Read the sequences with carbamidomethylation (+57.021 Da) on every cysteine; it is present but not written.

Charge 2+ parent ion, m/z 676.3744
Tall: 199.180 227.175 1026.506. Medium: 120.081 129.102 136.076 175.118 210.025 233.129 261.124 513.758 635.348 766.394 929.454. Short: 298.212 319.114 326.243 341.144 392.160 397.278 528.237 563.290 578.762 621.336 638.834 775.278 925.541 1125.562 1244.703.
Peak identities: 175.118: y1 +R, 635.348: y5, 766.394: y6 +M, 929.454: y7 +Y, 1026.506: y8 +P, 513.758: y8++, 563.290: y9++ +V, 227.175: b2 +LL, 326.243: b3 +V, 199.180: a2, 233.129: internal PY-CO, 261.124: internal PY, 392.160: internal PYM, 120.081: immonium F, 136.076: immonium Y
Proposed peptide: LLVPYMFEALR (99%)
Modifications: none
Molecular formula: C65H102N14O15S
Mass error: -2.0 ppm
Intensity explained: 87%
Bond coverage: 6 of 10
Species: Caenorhabditis elegans
Neutral mass: 1350.734 Da

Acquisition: Taxon: Caenorhabditis elegans. Conditions of this sample: material: whole worms; extract: tryptic digest of worm lysate. Protein cleavage by trypsin. Tandem mass spectra were obtained on Q Exactive.